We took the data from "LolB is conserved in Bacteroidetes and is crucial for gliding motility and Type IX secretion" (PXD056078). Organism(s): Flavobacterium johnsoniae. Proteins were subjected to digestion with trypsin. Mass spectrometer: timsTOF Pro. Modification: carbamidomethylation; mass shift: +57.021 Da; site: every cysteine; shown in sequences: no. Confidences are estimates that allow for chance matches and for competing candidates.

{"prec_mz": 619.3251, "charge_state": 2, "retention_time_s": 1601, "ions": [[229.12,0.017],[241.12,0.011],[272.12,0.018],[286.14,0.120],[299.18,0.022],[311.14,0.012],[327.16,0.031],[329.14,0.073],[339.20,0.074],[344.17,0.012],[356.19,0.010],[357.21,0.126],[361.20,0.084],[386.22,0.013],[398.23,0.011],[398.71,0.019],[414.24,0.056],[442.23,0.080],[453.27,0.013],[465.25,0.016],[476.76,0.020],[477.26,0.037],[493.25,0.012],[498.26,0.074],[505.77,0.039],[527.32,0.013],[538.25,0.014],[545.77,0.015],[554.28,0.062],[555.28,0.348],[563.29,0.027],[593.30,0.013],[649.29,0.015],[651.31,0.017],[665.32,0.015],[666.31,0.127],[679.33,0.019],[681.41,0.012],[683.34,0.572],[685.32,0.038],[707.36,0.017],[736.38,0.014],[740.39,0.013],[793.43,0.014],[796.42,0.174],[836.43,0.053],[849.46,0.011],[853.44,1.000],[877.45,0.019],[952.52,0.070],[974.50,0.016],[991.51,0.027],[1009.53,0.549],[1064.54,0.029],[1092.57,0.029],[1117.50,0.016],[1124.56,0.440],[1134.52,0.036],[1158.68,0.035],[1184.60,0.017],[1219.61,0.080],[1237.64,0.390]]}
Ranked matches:
1. IDGVGIQGHWR - 99%
Mods: none; Theoretical neutral mass: 1236.6364 Da; Precursor mass error: -0.6 ppm; Explained intensity: 83%; Backbone bonds with an ion: 9 of 10; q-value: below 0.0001; Protein: Beta-xylanase (SAMN05444388_12214, A0A1M5W1K5); Location: 221-231; Species: Flavobacterium johnsoniae; Observed mass: 1236.636 Da
Labelled peaks:
- y2 +WR, 361.20
- y3 +H, 498.26
- y4 +G, 555.28
- y5 +Q, 683.34
- y6 +I, 796.42
- y6(2+), 398.71
- y7 +G, 853.44
- y8 +V, 952.52
- y8(2+), 476.76
- y9 +G, 1009.53
- y10 +D, 1124.56
- b2 +ID, 229.12
- b3 +G, 286.14
- b5 +VG, 442.23
- b8 +IQG, 740.39
- b9 +H, 877.45
- y2-NH3, 344.17
- y4-NH3, 538.25
- y5-NH3, 666.31
- y7-NH3, 836.43
- y10-NH3(2+), 554.28
- a5, 414.24
- a9, 849.46
- precursor, 1237.64
- int. DGV, 272.12
- int. DGVG, 329.14
- int. GIQG, 356.19